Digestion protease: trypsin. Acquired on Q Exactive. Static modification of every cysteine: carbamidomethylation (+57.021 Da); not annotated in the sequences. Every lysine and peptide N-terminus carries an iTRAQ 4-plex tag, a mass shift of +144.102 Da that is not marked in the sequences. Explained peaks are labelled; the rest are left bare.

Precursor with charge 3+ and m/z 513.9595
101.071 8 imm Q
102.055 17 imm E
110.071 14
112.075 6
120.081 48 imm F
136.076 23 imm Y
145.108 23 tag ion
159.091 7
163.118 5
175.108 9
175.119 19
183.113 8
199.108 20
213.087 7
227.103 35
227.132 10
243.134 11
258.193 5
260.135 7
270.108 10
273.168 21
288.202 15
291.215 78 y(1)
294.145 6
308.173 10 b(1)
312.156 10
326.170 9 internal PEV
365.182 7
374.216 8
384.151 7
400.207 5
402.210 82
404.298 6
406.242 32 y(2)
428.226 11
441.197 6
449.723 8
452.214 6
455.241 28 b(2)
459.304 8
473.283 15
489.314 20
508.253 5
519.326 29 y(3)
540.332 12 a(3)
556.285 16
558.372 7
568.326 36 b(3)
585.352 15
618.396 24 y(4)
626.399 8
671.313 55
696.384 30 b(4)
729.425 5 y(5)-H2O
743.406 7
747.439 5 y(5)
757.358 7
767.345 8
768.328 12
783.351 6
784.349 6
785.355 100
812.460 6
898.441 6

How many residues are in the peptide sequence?
It has 10 residues.

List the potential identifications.
YFLQPEVLDK
Probability: 99%

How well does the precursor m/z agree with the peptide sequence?
The calculated value is m/z 513.9602, and the resulting error is -1.4 ppm.

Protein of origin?
Neutral cholesterol ester hydrolase 1 (Nceh1, Q8BLF1), residues 168 to 177.